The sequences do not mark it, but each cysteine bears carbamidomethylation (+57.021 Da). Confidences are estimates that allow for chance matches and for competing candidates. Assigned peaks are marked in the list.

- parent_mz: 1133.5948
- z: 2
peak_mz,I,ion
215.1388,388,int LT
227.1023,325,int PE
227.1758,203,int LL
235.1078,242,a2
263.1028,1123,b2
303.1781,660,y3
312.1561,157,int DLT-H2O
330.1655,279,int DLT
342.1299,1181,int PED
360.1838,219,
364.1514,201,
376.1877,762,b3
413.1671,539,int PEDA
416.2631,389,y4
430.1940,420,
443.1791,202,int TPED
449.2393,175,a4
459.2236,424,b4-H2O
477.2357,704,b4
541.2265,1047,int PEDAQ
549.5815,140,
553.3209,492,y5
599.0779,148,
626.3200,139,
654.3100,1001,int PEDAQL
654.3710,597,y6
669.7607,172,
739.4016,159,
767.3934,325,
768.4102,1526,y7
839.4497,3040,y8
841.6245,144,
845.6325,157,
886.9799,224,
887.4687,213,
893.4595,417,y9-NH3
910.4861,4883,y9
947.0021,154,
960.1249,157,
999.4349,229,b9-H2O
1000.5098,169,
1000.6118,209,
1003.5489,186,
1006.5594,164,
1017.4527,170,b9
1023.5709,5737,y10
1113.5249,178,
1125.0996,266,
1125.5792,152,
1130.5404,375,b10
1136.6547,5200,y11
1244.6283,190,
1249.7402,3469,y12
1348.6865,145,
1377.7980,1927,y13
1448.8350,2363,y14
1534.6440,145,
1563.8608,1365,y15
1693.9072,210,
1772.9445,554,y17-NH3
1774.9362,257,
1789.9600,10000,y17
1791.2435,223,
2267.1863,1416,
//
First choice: FDLTPEDAQLLLAANTHLGAR (almost certain, 99%)
Elemental formula: C100H160N28O32 | Calculated monoisotopic mass: 2265.1753 Da | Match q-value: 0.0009 | Neutral mass: 2265.175 Da | Residues the ladder does not order: F1-D2, P5-E6, G19-R21

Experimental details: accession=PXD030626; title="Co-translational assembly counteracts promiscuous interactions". Sample organism: Saccharomyces cerevisiae. Digested with trypsin. Measured on Orbitrap Fusion Lumos. These are deconvoluted peaks, so an ion of higher charge, the precursor included, can appear at its 1+ m/z.